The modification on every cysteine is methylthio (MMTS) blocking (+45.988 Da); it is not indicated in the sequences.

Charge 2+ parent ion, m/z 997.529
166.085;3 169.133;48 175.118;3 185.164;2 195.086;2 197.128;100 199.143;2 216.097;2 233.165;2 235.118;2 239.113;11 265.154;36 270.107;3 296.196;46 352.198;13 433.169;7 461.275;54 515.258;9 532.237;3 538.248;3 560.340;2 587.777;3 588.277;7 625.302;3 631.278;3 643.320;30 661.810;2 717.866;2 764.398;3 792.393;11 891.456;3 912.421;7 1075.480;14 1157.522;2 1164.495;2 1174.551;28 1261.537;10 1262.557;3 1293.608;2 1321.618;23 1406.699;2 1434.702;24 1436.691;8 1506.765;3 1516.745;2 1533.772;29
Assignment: THLYQPGDYVFLVPVVF
Confidence: firm, 99%
Modifications: none; Chemical formula: C99H140N20O24; Explained intensity: 88%; Bonds covered: 12 of 16; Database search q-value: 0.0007; Organism: Saccharomyces cerevisiae; Neutral mass: 1993.043 Da; Peptide ends: one end was not made by the enzyme; Order not fixed by the main ion series: T1-H2, P6-D8, P14-V15
Matched peaks: 197.128 -> internal-VP | 461.275 -> y4 | 169.133 -> internal-VP-28 | 296.196 -> internal-VPV | 265.154 -> y2 | 643.320 -> b5 | 1533.772 -> b13 | 1174.551 -> b10 | 1434.702 -> b12 | 1321.618 -> b11 | 1075.480 -> b9 | 352.198 -> b3 | 239.113 -> b2 | 515.258 -> b4 | 433.169 -> internal-PGDY | 912.421 -> b8 | 270.107 -> internal-PGD | 166.085 -> y1 | 587.777 -> b10^2 | 625.302 -> b5-18 | 538.248 -> b9^2 | 532.237 -> internal-PGDYV | 1406.699 -> a12 | 1516.745 -> b13-17 | 560.340 -> y5 | 1157.522 -> b10-17 | 717.866 -> b12^2 | 199.143 -> internal-VV

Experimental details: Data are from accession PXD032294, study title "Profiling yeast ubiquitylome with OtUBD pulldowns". The specimen is from Saccharomyces cerevisiae. Experimental condition: material: whole cell lysate, affinity pulldown eluate; medium: YPD; time: mid-exponential phase. Proteolytic enzyme: trypsin. Data acquired on Q Exactive.